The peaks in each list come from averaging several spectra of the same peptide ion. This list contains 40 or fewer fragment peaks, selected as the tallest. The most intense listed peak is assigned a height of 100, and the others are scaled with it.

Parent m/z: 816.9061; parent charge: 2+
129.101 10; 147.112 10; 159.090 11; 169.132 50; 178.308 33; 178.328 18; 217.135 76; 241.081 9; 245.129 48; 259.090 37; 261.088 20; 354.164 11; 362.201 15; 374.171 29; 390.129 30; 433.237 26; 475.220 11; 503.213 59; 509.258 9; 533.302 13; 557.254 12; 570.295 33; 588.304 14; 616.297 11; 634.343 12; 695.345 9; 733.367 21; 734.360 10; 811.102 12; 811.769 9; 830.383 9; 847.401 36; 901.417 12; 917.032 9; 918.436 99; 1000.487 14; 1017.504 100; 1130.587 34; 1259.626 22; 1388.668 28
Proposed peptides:
1. LMEEIVANYHANTK (prob. 99%)
Modifications: none
Formula: C71H113N19O23S
Explained intensity: 76%
From protein: Phosphate acetyltransferase (pta, P0A9M8)
Protein positions: 87-100
Species: Escherichia coli
Ions assigned: 129.10 = y1-18 | 147.11 = y1 | 217.14 = a2 | 241.08 = int EE-18 | 245.13 = b2 | 259.09 = int EE | 261.09 = int ME | 362.20 = y3 | 374.17 = b3 | 390.13 = int MEE | 433.24 = y4 | 475.22 = a4 | 503.21 = b4 | 509.26 = y9^2 | 570.30 = y5 | 588.30 = a5 | 616.30 = b5 | 847.40 = y7 | 901.42 = y8-17 | 918.44 = y8 | 1017.50 = y9 | 1130.59 = y10 | 1259.63 = y11 | 1388.67 = y12

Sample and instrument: Material from Escherichia coli was analysed. Fragmentation was carried out by HCD.